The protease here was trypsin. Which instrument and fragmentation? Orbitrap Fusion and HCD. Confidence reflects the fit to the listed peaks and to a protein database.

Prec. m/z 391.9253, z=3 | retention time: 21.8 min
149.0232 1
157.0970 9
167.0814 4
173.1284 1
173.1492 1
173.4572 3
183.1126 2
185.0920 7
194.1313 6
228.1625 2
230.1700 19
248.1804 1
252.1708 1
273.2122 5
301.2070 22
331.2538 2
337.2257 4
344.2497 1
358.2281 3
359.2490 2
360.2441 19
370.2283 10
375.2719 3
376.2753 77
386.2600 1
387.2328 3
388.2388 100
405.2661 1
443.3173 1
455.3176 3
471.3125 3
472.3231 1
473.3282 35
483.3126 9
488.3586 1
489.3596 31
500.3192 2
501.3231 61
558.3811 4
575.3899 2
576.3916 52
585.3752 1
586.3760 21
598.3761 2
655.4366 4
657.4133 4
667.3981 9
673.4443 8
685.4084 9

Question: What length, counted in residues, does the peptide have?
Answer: The peptide has 7 residues.

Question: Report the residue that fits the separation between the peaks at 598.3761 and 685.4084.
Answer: The peaks are 87.0323 apart, matching serine (S) with residue mass 87.0320.

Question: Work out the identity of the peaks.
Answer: 376.2753 (y1), 489.3596 (y2), 576.3916 (y3), 673.4443 (y4), 337.2257 (y4^2), 301.2070 (b1), 388.2388 (b2), 501.3231 (b3), 598.3761 (b4), 685.4084 (b5), 359.2490 (y1-17), 558.3811 (y3-18), 655.4366 (y4-18), 370.2283 (b2-18), 483.3126 (b3-18), 667.3981 (b5-18), 273.2122 (a1), 360.2441 (a2), 473.3282 (a3), 657.4133 (a5), 157.0970 (internal-PS-28), 167.0814 (internal-PS-18), 185.0920 (internal-PS), 230.1700 (tag ion)

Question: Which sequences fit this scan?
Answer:
#1 (+229.16)-ASIPSIK(+229.16) (very high)

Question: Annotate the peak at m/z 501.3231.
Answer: m/z 501.3231 is identified as b3, representing the first 3 residues (ASI), charge 1+.